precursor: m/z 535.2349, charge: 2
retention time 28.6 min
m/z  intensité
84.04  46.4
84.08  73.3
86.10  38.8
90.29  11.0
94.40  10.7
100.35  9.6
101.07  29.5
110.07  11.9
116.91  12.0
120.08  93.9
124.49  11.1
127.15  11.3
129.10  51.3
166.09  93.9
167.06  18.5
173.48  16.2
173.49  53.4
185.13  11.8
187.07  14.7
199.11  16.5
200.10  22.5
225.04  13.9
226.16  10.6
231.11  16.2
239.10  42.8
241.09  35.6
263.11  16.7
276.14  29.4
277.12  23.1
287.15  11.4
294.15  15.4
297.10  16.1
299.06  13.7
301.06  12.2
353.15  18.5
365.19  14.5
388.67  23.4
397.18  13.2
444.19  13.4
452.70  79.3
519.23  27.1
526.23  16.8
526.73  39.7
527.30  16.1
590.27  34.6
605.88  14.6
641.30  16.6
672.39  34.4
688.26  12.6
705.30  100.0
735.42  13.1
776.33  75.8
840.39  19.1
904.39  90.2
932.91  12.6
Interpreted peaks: y1 +F (166.09); y2 +Q (294.15); y3 +A (365.19); b2 +KM[+15.9949] (276.14); b4 +DQ (519.23); b5 +A (590.27); b6 +D (705.30); b6^2+ (353.15); b7 +A (776.33); b7^2+ (388.67); b8 +Q (904.39); b8^2+ (452.70); y2-17 (277.12); b6-64 (641.30); b6-17 (688.26); b8-64 (840.39); b8-17^2+ (444.19); prec-18^2+ (526.23); prec-17^2+ (526.73); internal AD (187.07); internal QA (200.10); Q-17 immonium (84.04); K-17 immonium (84.08); Q immonium (101.07); F immonium (120.08)
Leading candidate: KM[+15.9949]DQADAQF 99%
Elemental formula: C44H68N12O17S; Monoisotopic mass: 1068.4546 Da; Intensity explained: 64%; Organism: Homo sapiens

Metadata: The analysed material came from Homo sapiens. No protease was used to prepare these peptides. Fragmentation by HCD; spectra measured on Orbitrap Fusion.